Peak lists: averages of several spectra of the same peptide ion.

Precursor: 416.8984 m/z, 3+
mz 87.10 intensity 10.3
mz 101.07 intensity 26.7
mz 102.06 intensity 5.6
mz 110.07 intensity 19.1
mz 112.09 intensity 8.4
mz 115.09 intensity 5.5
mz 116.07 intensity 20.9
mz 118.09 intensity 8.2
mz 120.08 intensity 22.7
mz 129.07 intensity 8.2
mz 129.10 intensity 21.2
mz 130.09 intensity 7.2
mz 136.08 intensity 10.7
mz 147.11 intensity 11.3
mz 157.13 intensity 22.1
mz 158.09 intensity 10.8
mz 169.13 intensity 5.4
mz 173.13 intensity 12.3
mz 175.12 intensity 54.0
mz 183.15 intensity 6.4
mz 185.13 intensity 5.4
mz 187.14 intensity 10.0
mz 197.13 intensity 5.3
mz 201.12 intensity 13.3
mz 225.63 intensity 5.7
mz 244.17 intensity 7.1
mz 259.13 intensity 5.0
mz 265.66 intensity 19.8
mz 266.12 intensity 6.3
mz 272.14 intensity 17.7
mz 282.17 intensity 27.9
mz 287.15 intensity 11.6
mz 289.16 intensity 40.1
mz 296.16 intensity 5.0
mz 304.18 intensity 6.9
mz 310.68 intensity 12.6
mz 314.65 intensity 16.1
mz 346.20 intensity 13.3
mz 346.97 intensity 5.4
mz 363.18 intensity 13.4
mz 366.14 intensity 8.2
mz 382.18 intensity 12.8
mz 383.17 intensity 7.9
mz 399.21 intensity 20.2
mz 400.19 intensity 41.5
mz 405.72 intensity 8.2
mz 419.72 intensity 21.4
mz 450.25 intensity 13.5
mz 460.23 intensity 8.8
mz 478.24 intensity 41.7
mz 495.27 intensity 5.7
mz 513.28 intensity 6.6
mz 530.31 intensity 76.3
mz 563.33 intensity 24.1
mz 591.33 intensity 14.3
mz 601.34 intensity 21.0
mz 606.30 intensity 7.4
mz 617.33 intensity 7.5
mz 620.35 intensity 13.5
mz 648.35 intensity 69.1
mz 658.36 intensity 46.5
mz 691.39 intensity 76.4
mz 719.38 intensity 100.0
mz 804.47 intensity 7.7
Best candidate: FRSSLGAIQNR
Est. probability: 0.99
Modified residues: none
Chemical formula: C53H89N19O16
Calculated monoisotopic mass: 1247.6735 Da
Bond coverage: 7 of 10
Fragment annotation: 101.07: imm(Q), 112.09: imm(R-NH3), 120.08: imm(F), 129.07: GA internal, 157.13: AI-CO internal, 158.09: y1-NH3, 173.13: SL-CO internal, 175.12: y1, 185.13: AI internal, 201.12: SL internal, 265.66: y4(2+), 272.14: y2-NH3, 287.15: b2-NH3, 289.16: y2, 304.18: b2, 399.21: y3-H2O, 400.19: y3-NH3, 450.25: a4, 460.23: b4-H2O, 478.24: b4, 513.28: y4-NH3, 530.31: y4, 563.33: a5, 591.33: b5, 601.34: y5, 620.35: a6, 648.35: b6, 658.36: y6, 691.39: a7, 719.38: b7

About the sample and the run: Taxonomy: Escherichia coli. Fragmented using HCD.